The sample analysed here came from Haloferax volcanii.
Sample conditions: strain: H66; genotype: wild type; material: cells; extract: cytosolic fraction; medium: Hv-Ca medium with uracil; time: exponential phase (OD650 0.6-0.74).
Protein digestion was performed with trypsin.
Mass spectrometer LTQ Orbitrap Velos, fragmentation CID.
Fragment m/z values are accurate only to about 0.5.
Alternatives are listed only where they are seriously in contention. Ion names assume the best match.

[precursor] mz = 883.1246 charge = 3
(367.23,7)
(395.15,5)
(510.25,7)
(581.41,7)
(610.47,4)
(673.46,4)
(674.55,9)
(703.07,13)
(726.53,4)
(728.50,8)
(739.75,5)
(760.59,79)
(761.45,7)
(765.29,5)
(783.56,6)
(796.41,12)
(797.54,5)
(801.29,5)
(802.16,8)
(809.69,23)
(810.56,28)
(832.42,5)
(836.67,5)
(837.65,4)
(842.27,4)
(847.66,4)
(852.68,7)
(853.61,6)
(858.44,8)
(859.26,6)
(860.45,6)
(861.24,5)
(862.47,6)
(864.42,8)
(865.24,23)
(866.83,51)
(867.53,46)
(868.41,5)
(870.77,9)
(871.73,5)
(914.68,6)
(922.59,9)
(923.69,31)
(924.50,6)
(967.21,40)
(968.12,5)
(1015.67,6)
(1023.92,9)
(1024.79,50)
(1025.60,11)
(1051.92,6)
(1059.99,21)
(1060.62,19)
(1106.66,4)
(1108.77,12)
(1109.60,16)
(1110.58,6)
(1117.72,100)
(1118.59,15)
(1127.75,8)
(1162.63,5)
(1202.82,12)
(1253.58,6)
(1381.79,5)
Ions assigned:
- b5-H2O, 510.25
- b6-H2O, 581.41
- y15++, 674.55
- y16++, 703.07
- y8, 728.50
- y17++, 760.59
- y19-H2O++ or y19-NH3++, 858.44
- y19++, 866.83
- y10, 922.59
- y20++, 923.69
- y21++, 967.21
- y22++, 1024.79
- y23++, 1059.99
- y12, 1106.66
- y24-H2O++, 1108.77
- b11-H2O, 1109.60
- y24++, 1117.72
- b11, 1127.75
- y26++ or y13-NH3, 1202.82
Proposed peptide: ELGIDADSLNVN[Deamidated]GGAIALGHPLGASGAR as its M+1 isotope
Probability correct: 90%
Modified residues: deamidation on N12 | Formula: C112H184N34O40 | Precursor neutral mass: 2646.352 Da (M+1 peak) | Residues whose order the peaks leave open: E1-I4, N10-V11, G14-I16, A17-L18, G19-H20, P21-R28